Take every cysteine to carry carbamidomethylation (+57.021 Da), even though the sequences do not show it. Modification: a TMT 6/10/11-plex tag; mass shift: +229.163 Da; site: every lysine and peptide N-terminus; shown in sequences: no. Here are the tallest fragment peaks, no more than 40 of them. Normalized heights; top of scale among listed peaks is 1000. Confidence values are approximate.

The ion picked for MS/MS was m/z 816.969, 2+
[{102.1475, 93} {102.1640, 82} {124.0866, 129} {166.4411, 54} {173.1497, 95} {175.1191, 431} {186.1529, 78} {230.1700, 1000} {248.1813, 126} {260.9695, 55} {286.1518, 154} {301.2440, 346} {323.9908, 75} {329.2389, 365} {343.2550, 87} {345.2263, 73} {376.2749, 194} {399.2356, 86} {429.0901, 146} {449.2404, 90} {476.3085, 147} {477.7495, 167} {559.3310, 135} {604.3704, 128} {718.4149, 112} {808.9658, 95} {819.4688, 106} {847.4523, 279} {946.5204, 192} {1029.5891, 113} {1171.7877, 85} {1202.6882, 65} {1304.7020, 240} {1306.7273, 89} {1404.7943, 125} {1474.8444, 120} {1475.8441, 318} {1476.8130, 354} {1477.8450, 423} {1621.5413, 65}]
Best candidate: VFQNEVLGTLQR (secure, 99%)
Mods: only the fixed ones
Formula: C70[13C]4H122N19[15N]O21
Theoretical neutral mass: 1631.9198 Da
Explained intensity: 49%
Bonds covered: 7 of 11
Measured neutral mass: 1631.923 Da
Order not fixed by the main ion series: L7-Q11
Ions assigned: 230.1700: cleaved tag | 175.1191: y1 | 329.2389: b1 | 301.2440: a1 | 847.4523: b5 | 1304.7020: y11 | 946.5204: b6 | 286.1518: y2-NH3 | 476.3085: b2 | 604.3704: b3 | 718.4149: b4 | 399.2356: y3-NH3

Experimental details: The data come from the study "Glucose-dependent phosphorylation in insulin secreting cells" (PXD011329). The sample under study is from Rattus norvegicus. The proteins had been digested by trypsin. The experiment used LTQ Orbitrap Elite as its mass spectrometer.